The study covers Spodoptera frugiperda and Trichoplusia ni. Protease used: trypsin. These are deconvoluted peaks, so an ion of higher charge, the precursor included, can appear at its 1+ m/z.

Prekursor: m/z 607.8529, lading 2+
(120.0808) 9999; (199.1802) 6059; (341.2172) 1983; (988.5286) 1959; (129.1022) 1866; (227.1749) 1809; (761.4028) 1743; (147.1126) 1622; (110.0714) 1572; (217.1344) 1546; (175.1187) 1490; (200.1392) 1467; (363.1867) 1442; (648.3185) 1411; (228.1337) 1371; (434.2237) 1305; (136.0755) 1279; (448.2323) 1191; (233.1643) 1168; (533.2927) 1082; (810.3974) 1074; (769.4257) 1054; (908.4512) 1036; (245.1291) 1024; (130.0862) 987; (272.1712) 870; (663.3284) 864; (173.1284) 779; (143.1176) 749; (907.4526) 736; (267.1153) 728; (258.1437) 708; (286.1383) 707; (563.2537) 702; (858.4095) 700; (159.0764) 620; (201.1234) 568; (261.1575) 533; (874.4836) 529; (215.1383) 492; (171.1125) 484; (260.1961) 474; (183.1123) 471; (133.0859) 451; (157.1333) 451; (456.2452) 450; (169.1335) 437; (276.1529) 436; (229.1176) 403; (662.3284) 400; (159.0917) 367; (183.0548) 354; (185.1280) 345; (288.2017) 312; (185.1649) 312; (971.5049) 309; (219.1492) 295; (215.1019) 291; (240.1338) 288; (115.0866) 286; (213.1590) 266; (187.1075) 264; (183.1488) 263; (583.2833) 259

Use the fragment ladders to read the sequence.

Charge 2+ and m/z 607.8529 put the neutral mass of the precursor at 1213.691 Da.

y-ion ladder, read starting at the C-terminus, from H2O plus a proton (19.018):
y1 147.1126: +128.0948 = K
y2 276.1529: +129.0403 = E
y3 363.1867: +87.0338 = S
y4 434.2237: +71.0370 = A
y5 533.2927: +99.0690 = V
y6 648.3185: +115.0258 = D
y7 761.4028: +113.0843 = L/I
y8 874.4836: +113.0808 = L/I
y9 988.5286: +114.0450 = N
Last y ion to whole peptide (MH+): 226.17 = tentatively L/I + L/I

b ladder, read from the N-terminal end, beginning with a proton (1.007):
b2 227.1749: +226.1676 = tentatively L/I + L/I
b3 341.2172: +114.0423 = N

Together the steps give [226.1676 Da]NLLDVASEK, with each open stretch written as its mass. Each L may be isoleucine.

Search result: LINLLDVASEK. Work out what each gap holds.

LI weighs 226.168, for the gap of 226.1676.
Its calculated mass is 1213.692 Da, and the precursor gives 1213.691.

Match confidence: near certain
Peak labels:
129.1022,y1-H2O
130.0862,y1-NH3
147.1126,y1
199.1802,a2
227.1749,b2
258.1437,y2-H2O
276.1529,y2
286.1383,int. DVA
341.2172,b3
363.1867,y3
434.2237,y4
456.2452,int. NLLD
533.2927,y5
648.3185,y6
761.4028,y7
874.4836,y8
971.5049,y9-NH3
988.5286,y9